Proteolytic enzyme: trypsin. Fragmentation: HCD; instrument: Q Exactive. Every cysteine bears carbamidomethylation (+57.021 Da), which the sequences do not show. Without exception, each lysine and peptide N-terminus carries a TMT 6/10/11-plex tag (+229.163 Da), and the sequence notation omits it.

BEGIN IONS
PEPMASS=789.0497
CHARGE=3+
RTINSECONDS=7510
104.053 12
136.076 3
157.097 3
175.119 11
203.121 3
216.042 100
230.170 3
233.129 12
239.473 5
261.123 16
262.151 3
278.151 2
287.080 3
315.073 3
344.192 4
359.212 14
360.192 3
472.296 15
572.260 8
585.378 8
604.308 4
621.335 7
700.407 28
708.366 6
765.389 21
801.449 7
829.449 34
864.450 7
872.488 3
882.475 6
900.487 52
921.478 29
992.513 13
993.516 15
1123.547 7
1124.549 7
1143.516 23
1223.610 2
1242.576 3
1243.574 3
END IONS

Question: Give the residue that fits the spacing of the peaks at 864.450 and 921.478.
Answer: Between the peaks lies a gap of 57.028, matching glycine (G), for which the residue mass is 57.021.

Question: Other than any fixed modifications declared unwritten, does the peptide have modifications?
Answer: Yes. Reportable: phosphorylation on Y7.

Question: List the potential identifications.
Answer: EILDEAY[Phospho]VMAGVGSPYVSR (99%)

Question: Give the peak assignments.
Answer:
216.042 → imm(Y(ph))
900.487 → b6
829.449 → b5
921.478 → y9
700.407 → b4
1143.516 → b7
765.389 → y7
261.123 → int. PY
472.296 → b2
993.516 → y10+i
359.212 → b1
992.513 → y10
104.053 → imm(M)
233.129 → int. PY-CO
175.119 → y1
585.378 → b3
864.450 → y8
621.335 → y5
1124.549 → y11+i
1123.547 → y11
801.449 → a5
708.366 → y6
882.475 → b6-H2O
604.308 → y5-NH3
344.192 → y3-NH3
315.073 → int. AY[Phospho]
262.151 → y2
872.488 → a6
1243.574 → b8+i
230.170 → whole tag
360.192 → int. PYV
1242.576 → b8
136.076 → imm(Y)
157.097 → int. GV
287.080 → int. AY[Phospho]-CO

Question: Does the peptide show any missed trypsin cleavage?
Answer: No missed sites.

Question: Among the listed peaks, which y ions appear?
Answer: y1, y2, y5, y6, y7, y8, y9, y10 and y11.

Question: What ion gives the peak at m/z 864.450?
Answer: The peak at m/z 864.450 comes from y8, that is, the last 8 residues (VGSPYVSR), charge 1+.